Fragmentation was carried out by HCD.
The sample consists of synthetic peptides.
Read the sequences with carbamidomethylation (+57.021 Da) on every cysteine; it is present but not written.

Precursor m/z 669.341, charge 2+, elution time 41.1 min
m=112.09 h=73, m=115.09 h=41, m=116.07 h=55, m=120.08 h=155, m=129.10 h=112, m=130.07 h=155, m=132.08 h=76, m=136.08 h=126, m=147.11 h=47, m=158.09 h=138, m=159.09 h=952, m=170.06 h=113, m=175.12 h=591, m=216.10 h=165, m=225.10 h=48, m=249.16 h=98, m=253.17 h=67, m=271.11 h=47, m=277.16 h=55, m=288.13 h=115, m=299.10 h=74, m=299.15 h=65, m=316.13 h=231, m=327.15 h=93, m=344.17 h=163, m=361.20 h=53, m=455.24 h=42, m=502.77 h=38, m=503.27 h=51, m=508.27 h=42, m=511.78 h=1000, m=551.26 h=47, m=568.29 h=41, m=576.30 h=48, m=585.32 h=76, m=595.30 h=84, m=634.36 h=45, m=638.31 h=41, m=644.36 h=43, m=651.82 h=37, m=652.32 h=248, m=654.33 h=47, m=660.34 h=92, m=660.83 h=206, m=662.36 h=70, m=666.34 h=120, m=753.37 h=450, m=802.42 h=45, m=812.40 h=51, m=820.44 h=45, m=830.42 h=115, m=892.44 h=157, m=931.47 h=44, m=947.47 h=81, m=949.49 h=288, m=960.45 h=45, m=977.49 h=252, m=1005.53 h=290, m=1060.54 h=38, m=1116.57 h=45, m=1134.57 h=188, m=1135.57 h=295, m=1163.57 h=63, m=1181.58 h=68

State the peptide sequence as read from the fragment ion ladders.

The precursor sits at m/z 669.341 with charge 2+, so the neutral mass is 1336.667 Da.

y series from the C-terminal end, starting value H2O + H+ (19.018):
y1 175.12: +156.10 = R
y2 361.20: +186.08 = W
y3 508.27: +147.07 = F
y4 595.30: +87.03 = S
y5 666.34: +71.04 = A
y6 753.37: +87.03 = S
Step from the last y ion to MH+: 584.30 = a stretch that the mass alone does not identify

b-ion ladder, read starting at the N-terminus, from a single proton (1.007):
b2 316.13: +315.12 = a gap that could be E + W
b4 585.32: +269.19 = a gap that could be L/I + R
b 830.42: +245.10 = a gap that could be M + N
b 977.49: +147.07 = F
b 1163.57: +186.08 = W
Interval from the last b ion to the full peptide (MH+ less H2O): 156.09 = R

Combined: [gap 315.12][gap 269.19]SASFWR. These steps give only the mass of each gap.

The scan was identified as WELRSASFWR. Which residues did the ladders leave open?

WE weighs 315.122, for the gap of 315.12.
LR weighs 269.185, for the gap of 269.19.
Calculated mass 1336.668 Da; observed 1336.667 Da.

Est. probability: 0.99
Peak annotations:
ion	m/z
y8^2	511.78
W immonium	159.09
y1	175.12
y6	753.37
a9	1135.57
y8-17	1005.53
a8	949.49
b8	977.49
b2	316.13
prec-17^2	660.83
y9-17	1134.57
y2-17	344.17
y7-17	892.44
F immonium	120.08
y1-17	158.09
y5	666.34
b7	830.42
a2	288.13
prec-18^2	660.34
y4	595.30
b4	585.32
R-17 immonium	112.09
b9	1163.57
y2	361.20
y8-17^2	503.27
b7-18	812.40
y9^2	576.30
b8-17	960.45
a7	802.42
y7^2	455.24
y3	508.27
b4-17	568.29
y8-18^2	502.77